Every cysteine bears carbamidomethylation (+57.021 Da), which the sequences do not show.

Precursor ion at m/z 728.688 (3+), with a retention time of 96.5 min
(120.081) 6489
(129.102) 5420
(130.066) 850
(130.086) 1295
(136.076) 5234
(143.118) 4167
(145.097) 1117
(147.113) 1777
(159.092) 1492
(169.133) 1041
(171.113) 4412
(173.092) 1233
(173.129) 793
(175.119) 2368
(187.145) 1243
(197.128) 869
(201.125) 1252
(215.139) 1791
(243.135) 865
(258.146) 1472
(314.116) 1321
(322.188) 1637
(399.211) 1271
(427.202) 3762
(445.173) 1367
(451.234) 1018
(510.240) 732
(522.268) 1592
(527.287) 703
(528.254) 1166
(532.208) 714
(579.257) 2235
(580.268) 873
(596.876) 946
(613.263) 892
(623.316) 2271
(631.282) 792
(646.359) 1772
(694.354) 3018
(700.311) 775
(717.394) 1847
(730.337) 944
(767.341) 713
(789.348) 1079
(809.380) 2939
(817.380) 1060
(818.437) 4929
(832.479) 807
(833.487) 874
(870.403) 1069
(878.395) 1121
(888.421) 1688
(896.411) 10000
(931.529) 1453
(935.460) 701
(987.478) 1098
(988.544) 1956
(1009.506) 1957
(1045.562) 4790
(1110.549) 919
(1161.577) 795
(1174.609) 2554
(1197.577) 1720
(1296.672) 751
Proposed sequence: AVSPMTDSVVSTISDATAEFR
ID confidence: 99%
Chemical formula: C92H150N24O35S; Calculated mass: 2183.0416 Da; Bond coverage: 15 of 20; Species: Dicentrarchus labrax
What each peak is:
120.081: imm. F
143.118: a2
145.097: int AT-CO
171.113: b2
173.092: int AT
173.129: int IS-CO
175.119: y1
187.145: int TI-CO
197.128: int TI-H2O
201.125: int IS
215.139: int TI
258.146: b3
322.188: y2
451.234: y3
522.268: y4
532.208: int PMTDS
623.316: y5
631.282: int PMTDSV
694.354: y6
789.348: b8
809.380: y7
870.403: b9-H2O
878.395: y8-H2O
888.421: b9
896.411: y8
987.478: b10
1009.506: y9
1110.549: y10
1197.577: y11

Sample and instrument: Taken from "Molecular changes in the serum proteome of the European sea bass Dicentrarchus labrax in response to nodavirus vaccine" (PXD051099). Biological source: Dicentrarchus labrax. Sample details: material: blood serum. For digestion, trypsin was used. Acquisition instrument: Orbitrap Exploris 480.